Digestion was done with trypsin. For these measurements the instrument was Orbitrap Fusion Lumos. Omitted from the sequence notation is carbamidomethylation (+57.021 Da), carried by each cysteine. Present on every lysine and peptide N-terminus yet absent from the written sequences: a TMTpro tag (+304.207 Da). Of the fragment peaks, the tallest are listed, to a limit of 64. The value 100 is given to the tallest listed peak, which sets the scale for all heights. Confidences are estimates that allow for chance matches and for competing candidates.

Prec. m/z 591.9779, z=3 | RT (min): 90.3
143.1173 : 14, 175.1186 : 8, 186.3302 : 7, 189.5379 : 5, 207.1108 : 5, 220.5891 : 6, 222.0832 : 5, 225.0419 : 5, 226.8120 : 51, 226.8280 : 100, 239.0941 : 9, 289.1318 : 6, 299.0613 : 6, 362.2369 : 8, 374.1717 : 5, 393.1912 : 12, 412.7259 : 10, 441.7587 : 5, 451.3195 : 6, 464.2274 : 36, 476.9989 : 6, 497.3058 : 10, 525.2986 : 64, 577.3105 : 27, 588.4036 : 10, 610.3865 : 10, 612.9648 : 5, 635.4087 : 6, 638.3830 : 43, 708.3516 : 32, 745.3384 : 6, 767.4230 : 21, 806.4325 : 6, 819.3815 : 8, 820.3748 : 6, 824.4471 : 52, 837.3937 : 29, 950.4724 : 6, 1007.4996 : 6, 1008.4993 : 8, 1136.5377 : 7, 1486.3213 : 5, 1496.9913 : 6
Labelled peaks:
175.1186 → y1 +R
393.1912 → y3 +SM
464.2274 → y4 +A
577.3105 → y5 +L
708.3516 → y6 +M
837.3937 → y7 +E
950.4724 → y8 +L
1007.4996 → y9 +G
1136.5377 → y10 +E
362.2369 → b1 +G
525.2986 → b2 +Y
638.3830 → b3 +I
767.4230 → b4 +E
824.4471 → b5 +G
289.1318 → y2-NH3
819.3815 → y7-H2O
820.3748 → y7-NH3
806.4325 → b5-H2O
497.3058 → a2
610.3865 → a3
374.1717 → LEM internal
Assignment: GYIEGLEMLASMR
Conf.: very high, 99%
Precursor mass error: -0.4 ppm | Bonds covered: 11 of 12 | Order taken from the database: S11-M12